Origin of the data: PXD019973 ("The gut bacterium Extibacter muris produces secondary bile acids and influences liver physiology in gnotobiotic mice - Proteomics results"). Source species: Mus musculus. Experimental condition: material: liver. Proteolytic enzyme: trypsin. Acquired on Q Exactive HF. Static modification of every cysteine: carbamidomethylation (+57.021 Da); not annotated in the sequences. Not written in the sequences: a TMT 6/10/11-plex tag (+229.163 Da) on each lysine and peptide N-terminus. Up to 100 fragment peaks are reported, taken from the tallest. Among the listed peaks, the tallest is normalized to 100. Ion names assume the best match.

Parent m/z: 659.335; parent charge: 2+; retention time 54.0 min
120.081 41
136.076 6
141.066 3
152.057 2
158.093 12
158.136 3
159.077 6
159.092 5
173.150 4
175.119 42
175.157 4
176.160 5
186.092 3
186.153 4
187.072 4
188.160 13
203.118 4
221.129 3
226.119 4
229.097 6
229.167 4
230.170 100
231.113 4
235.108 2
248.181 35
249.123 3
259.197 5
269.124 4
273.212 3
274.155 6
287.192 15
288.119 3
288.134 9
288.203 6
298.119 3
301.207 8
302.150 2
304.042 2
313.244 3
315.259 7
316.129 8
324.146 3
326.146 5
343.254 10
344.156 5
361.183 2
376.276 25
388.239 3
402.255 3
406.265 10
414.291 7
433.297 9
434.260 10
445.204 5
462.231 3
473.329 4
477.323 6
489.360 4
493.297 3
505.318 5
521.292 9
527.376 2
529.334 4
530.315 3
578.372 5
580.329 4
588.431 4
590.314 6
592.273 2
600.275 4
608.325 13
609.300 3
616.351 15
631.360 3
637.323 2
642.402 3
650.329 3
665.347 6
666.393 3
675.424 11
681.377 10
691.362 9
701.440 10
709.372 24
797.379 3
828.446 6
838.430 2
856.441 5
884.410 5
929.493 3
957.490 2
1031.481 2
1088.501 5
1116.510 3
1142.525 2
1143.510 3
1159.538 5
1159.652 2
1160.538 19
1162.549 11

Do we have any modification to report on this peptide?
The answer is no.

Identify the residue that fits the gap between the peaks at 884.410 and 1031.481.
A gap of 147.071 fits phenylalanine (F), residue mass 147.068.

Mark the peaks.
175.12 = y1 +R; 361.18 = y3 +GE; 462.23 = y4 +T; 609.30 = y5 +F; 797.38 = y7 +ST; 884.41 = y8 +S; 1031.48 = y9 +F; 287.19 = b1 +G; 434.26 = b2 +F; 521.29 = b3 +S; 608.33 = b4 +S; 709.37 = b5 +T; 856.44 = b6 +F; 957.49 = b7 +T; 158.09 = y1-NH3; 344.16 = y3-NH3; 445.20 = y4-NH3; 592.27 = y5-NH3; 590.31 = b4-H2O; 691.36 = b5-H2O; 838.43 = b6-H2O; 259.20 = a1; 406.27 = a2; 493.30 = a3; 580.33 = a4; 681.38 = a5; 828.45 = a6; 929.49 = a7; 650.33 = precursor-H2O^2; 288.12 = int(TGE); 120.08 = imm. F; 230.17 = whole tag

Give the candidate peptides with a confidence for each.
GFSSTFTGER (high, 99%)

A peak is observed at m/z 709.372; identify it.
Ion b5 is the peak at m/z 709.372: the first 5 residues (GFSST), charge 1+.